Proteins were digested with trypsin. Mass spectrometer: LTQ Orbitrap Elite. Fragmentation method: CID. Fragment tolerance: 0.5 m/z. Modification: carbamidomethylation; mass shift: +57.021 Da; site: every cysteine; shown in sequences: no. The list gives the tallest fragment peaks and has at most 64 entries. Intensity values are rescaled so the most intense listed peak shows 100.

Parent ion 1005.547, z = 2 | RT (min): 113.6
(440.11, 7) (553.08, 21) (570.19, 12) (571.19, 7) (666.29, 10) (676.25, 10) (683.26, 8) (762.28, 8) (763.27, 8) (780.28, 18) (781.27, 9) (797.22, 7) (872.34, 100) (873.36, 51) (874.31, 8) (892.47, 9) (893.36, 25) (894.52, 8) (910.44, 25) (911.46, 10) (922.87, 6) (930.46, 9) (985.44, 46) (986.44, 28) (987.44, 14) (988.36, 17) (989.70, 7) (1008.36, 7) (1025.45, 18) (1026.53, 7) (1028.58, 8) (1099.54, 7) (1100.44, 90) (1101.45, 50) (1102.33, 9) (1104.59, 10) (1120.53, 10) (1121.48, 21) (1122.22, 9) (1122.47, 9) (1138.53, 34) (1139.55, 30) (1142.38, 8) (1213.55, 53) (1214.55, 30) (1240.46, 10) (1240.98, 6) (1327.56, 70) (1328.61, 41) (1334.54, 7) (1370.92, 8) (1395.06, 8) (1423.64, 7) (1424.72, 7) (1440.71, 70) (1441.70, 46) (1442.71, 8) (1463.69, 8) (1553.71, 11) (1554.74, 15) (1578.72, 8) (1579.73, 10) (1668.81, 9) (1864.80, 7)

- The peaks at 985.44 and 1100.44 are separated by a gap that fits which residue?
  They sit 115.00 apart, and that matches aspartate (D) (residue mass 115.03).

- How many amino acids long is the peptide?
  Residue count: 18.

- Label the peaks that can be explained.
  y5 = 676.25; y7 +PV = 872.34; y8 +L = 985.44; y9 +D = 1100.44; y10 +L = 1213.55; y11 +N = 1327.56; y12 +L = 1440.71; y13 +I = 1553.71; b6 = 570.19; b7 +L = 683.26; b8 +N = 797.22; b9 +L = 910.44; b10 +D = 1025.45; b11 +L = 1138.53; b13 +PV = 1334.54; b14 +E = 1463.69; b15 +D = 1578.72; y12-17 = 1423.64; b5-17 = 440.11; b6-17 = 553.08; b7-17 = 666.29; b8-17 = 780.28; b9-18 = 892.47; b9-17 = 893.36; b10-17 = 1008.36; b11-18 = 1120.53; b11-17 = 1121.48; b8-17 M+1 = 781.27; y7 M+1 = 873.36; b9-17 M+1 = 894.52; b9 M+1 = 911.46; y8 M+1 = 986.44; b10 M+1 = 1026.53; y9 M+1 = 1101.45; b11 M+1 = 1139.55; y10 M+1 = 1214.55; y11 M+1 = 1328.61; y12-17 M+1 = 1424.72; y12 M+1 = 1441.70

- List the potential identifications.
  TGALNILNLDLPVEDWVK (confidence 99%)

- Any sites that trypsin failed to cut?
  None were missed.

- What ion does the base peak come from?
  m/z 872.34 = y7; the last 7 residues (PVEDWVK), charge 1+.